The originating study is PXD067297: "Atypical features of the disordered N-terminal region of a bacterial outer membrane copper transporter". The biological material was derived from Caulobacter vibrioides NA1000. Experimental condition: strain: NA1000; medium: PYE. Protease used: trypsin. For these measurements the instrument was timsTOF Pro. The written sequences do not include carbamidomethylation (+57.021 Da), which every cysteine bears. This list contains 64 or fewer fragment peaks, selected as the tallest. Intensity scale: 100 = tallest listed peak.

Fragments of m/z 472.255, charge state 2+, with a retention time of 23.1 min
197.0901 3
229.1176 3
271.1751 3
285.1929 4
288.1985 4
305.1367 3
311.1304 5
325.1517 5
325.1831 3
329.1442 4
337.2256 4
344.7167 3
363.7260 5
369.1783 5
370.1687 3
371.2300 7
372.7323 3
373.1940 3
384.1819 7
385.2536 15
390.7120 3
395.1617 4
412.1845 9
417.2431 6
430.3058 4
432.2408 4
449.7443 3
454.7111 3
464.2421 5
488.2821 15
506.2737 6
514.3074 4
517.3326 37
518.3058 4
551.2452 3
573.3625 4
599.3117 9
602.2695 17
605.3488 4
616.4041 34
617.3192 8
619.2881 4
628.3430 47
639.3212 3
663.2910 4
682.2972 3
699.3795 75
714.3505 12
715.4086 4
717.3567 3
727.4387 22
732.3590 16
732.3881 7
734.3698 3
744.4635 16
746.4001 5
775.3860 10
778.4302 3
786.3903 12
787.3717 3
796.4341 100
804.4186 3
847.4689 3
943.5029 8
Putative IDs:
#1 FPANEPLR: almost certain, 99%
Modifications: none
Calculated mass: 942.4923 Da
Intensity explained: 41%
Protein: Homoserine O-acetyltransferase (metXA, B8GZZ0)
Neutral mass: 942.495 Da
Peaks accounted for: y(7) (796.4341), y(6) (699.3795), y(5) (628.3430), y(3) (385.2536), int(PANE) (412.1845), parent (943.5029), y(4) (514.3074), y(2) (288.1985), y(2)-17 (271.1751), y(7)-18 (778.4302)